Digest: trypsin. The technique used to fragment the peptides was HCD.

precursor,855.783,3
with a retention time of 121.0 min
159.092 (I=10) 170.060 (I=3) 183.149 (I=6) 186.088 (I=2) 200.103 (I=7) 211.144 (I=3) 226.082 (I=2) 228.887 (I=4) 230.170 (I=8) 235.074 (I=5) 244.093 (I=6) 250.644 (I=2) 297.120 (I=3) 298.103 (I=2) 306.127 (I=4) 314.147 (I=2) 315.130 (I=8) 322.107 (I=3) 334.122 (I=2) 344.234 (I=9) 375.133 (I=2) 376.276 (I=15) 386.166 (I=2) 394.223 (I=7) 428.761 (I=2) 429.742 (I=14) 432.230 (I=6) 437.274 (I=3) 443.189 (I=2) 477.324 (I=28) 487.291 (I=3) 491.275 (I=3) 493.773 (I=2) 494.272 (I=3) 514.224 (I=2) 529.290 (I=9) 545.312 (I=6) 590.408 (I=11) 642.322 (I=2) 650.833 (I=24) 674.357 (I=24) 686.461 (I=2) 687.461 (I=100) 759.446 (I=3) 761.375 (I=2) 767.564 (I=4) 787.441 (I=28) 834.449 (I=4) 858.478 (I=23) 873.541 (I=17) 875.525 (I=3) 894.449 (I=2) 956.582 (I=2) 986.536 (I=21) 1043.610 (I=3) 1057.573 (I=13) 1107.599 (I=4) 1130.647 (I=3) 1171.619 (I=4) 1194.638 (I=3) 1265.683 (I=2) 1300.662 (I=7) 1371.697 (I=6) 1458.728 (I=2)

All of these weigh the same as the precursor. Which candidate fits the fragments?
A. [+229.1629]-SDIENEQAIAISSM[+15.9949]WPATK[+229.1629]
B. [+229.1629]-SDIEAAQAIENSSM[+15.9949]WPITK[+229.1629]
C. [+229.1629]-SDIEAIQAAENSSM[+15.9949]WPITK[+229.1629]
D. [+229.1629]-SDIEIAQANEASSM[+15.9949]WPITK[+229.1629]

It's D: [+229.1629]-SDIEIAQANEASSM[+15.9949]WPITK[+229.1629]. b and y ions matched to peaks: 7 for A, 14 for B, 17 for C and 21 for D.

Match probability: 99%
Peak annotations: 376.28: y1 | 477.32: y2 | 590.41: y3 | 687.46: y4 | 344.23: y4 2+ | 873.54: y5 | 437.27: y5 2+ | 1107.60: y7 | 1194.64: y8 | 1265.68: y9 | 432.23: b2 | 545.31: b3 | 674.36: b4 | 787.44: b5 | 858.48: b6 | 986.54: b7 | 1057.57: b8 | 1171.62: b9 | 1300.66: b10 | 1371.70: b11 | 1458.73: b12 | 428.76: y5-NH3 2+ | 956.58: y6-CH4SO | 1043.61: y7-CH4SO | 1130.65: y8-CH4SO | 759.45: a5 | 834.45: precursor-CH4SO 3+ | 183.15: internal-PI-CO | 186.09: internal-AN | 200.10: internal-AQ | 211.14: internal-PI | 226.08: internal-NE-H2O | 235.07: internal-SM[+15.9949] | 244.09: internal-NE | 297.12: internal-ANE-H2O | 306.13: internal-M[+15.9949]W-CO | 314.15: internal-QAN | 315.13: internal-ANE | 322.11: internal-SSM[+15.9949] | 334.12: internal-M[+15.9949]W | 386.17: internal-ANEA | 443.19: internal-QANE | 159.09: immonium W | 230.17: cleaved tag